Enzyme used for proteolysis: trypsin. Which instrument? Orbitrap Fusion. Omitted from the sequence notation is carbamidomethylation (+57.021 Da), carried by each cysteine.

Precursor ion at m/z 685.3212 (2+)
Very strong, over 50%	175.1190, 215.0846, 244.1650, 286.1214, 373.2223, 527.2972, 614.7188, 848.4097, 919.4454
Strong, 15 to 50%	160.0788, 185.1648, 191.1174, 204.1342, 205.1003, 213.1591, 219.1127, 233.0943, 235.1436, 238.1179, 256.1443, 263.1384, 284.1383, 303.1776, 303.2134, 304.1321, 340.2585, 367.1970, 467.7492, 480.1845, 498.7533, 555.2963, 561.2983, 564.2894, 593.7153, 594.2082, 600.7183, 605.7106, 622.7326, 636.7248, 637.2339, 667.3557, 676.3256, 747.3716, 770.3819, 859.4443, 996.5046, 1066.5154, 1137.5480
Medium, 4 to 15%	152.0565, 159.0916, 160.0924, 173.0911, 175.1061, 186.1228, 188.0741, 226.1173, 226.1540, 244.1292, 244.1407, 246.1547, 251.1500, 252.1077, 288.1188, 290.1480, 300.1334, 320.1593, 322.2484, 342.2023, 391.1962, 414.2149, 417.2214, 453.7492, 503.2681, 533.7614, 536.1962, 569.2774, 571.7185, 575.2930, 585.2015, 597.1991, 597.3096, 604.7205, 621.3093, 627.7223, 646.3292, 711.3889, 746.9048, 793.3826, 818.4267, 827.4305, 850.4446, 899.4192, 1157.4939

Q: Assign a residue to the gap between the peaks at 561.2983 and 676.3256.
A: Observed difference: 115.0273. Matching residue: aspartate (D). Residue mass: 115.0269.

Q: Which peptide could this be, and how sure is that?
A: MTAFATADEEKR (99%)

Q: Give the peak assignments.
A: [(175.1190, "y1+"), (205.1003, "a2+"), (215.0846, "b2-H2O+"), (226.1173, "ATA-H2O internal"), (233.0943, "b2+"), (244.1292, "ATA internal"), (286.1214, "b3-H2O+"), (288.1188, "TAD internal"), (290.1480, "AFA internal"), (303.2134, "y2+"), (304.1321, "b3+"), (320.1593, "TAF internal"), (391.1962, "TAFA internal"), (533.7614, "y9++"), (561.2983, "y4+"), (569.2774, "y10++"), (676.3256, "y5+"), (848.4097, "y7+"), (919.4454, "y8+"), (1066.5154, "y9+"), (1137.5480, "y10+")]

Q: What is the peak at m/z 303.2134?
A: Ion y2+ is the peak at m/z 303.2134: the last 2 residues (KR), charge 1+.

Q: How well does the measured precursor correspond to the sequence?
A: Error in ppm: -4.8 (calculated m/z 685.3245).